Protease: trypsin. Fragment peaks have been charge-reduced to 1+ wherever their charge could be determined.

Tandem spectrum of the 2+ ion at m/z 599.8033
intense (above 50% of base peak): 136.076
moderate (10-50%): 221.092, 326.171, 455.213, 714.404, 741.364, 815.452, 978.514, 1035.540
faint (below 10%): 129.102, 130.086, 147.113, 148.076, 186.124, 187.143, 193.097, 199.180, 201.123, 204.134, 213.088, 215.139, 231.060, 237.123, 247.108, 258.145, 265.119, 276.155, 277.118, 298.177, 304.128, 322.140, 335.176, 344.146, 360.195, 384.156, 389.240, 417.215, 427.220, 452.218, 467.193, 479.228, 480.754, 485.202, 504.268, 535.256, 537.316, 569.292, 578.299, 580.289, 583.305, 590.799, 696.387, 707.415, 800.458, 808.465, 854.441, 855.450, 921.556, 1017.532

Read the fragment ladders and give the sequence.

The precursor ion at m/z 599.8033 carries charge 2+, so its neutral mass is 1197.592 Da.

The y ladder begins at 19.018 (water plus a proton) and is read from the C-terminus:
y1 147.113: +128.095 = K
y2 276.155: +129.042 = E
y3 389.240: +113.085 = L/I
y4 504.268: +115.028 = D
y6 714.404: +210.136 = a gap that may be L/I + P (this step gives no order)
y7 815.452: +101.048 = T
y8 978.514: +163.062 = Y
y9 1035.540: +57.026 = G
Between the last y ion and the whole peptide (MH+): 163.06 = Y

Beginning at a proton (1.007), read the b ions from the N-terminus:
b2 221.092: +220.085 = a gap that may be G + Y (this step gives no order)
b3 384.156: +163.064 = Y
b4 485.202: +101.046 = T

So far the sequence reads YGYT[210.136 Da]DLEK, with masses in place of the unread parts. Leu and Ile weigh the same, so both are written L.

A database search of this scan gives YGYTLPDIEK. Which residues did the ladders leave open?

The gap of 210.136 is LP, calculated 210.137.
The peptide's calculated mass is 1197.592 Da.

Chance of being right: 99%
Annotation:
147.113: y1
276.155: y2
389.240: y3
504.268: y4
714.404: y6
815.452: y7
978.514: y8
1035.540: y9
221.092: b2
384.156: b3
485.202: b4
129.102: y1-H2O
130.086: y1-NH3
258.145: y2-H2O
583.305: y5-H2O
696.387: y6-H2O
480.754: y8-H2O++
1017.532: y9-H2O
467.193: b4-H2O
193.097: a2
590.799: precursor-H2O++
187.143: internal TL-CO
213.088: internal PD
215.139: internal TL
237.123: internal YT-CO
247.108: internal YT-H2O
265.119: internal YT
304.128: internal GYT-H2O
322.140: internal GYT
326.171: internal LPD
427.220: internal TLPD
455.213: internal PDIE
136.076: Imm-Y